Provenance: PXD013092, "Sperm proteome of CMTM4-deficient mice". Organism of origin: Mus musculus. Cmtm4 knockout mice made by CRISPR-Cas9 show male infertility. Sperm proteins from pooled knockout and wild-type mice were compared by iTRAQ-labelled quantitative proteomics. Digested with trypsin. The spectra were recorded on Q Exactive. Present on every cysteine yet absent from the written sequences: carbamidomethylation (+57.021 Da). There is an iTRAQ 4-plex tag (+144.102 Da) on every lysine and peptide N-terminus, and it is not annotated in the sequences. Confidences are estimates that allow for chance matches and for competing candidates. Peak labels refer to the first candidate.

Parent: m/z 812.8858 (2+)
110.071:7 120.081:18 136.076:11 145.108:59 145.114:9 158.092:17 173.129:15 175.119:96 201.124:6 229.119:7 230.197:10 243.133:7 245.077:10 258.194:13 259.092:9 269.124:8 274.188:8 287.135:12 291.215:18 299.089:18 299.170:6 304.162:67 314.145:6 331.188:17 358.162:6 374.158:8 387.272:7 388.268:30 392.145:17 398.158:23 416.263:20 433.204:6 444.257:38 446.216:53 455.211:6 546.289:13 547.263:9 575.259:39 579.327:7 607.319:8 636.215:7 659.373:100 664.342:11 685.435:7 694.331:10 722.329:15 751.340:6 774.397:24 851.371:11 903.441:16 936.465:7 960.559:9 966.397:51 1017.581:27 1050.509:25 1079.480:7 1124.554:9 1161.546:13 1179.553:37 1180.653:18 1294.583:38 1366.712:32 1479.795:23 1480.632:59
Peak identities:
- y1 +R, 175.119
- y2 +E, 304.162
- y3 +E, 433.204
- y4 +L, 546.289
- y5 +L, 659.373
- y6 +D, 774.397
- y7 +E, 903.441
- y8 +F, 1050.509
- y9 +E, 1179.553
- y10 +D, 1294.583
- b1 +W, 331.188
- b2 +D, 446.216
- b3 +E, 575.259
- b4 +F, 722.329
- b5 +E, 851.371
- b6 +D, 966.397
- b7 +L, 1079.480
- y1-NH3, 158.092
- y2-NH3, 287.135
- y9-H2O, 1161.546
- a3, 547.263
- a4, 694.331
- int(DL-CO), 201.124
- int(DL), 229.119
- int(LE), 243.133
- int(DE), 245.077
- int(EE), 259.092
- int(EDL), 358.162
- int(DEF), 392.145
- immonium F, 120.081
- cleaved tag, 145.108
Best hit: WDEFEDLLEER (0.99)
Explained intensity: 62%; Protein: Dihydroxyacetone phosphate acyltransferase (Gnpat, P98192); Species: Mus musculus; Neutral mass: 1623.757 Da; Residues whose order the peaks leave open: none